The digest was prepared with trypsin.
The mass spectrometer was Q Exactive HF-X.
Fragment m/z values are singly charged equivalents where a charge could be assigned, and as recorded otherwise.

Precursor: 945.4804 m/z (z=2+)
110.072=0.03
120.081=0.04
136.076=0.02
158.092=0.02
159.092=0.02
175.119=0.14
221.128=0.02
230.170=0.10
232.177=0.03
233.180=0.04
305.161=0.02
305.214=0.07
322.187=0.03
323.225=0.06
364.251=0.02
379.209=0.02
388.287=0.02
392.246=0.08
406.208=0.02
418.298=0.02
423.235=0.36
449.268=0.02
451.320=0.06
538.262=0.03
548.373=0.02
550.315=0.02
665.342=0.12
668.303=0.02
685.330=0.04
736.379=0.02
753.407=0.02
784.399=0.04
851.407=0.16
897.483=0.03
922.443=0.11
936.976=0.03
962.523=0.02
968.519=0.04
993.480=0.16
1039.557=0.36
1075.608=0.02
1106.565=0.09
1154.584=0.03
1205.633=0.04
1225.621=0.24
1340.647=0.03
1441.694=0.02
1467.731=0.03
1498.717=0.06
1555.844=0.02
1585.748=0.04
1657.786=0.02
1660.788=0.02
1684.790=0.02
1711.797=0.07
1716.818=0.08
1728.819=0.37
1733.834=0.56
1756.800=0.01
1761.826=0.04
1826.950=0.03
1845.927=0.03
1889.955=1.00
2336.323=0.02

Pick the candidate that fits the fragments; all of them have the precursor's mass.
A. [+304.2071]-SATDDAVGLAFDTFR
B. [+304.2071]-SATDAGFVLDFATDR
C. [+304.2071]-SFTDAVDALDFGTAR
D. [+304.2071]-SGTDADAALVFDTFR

D; [+304.2071]-SGTDADAALVFDTFR.

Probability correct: 99%
Fragment assignments: 120.08 immonium F | 158.09 y1-17 | 175.12 y1 | 305.16 y2-17 | 305.21 whole tag | 322.19 y2 | 364.25 a1 | 392.25 b1 | 406.21 y3-17 | 423.24 y3 | 449.27 b2 | 538.26 y4 | 550.32 b3 | 665.34 b4 | 668.30 y5-17 | 685.33 y5 | 736.38 b5 | 784.40 y6 | 851.41 b6 | 897.48 y7 | 922.44 b7 | 936.98 prec-17^2 | 968.52 y8 | 993.48 b8 | 1039.56 y9 | 1106.57 b9 | 1154.58 y10 | 1205.63 b10 | 1225.62 y11 | 1340.65 y12 | 1441.69 y13 | 1467.73 b12 | 1498.72 y14 | 1889.96 prec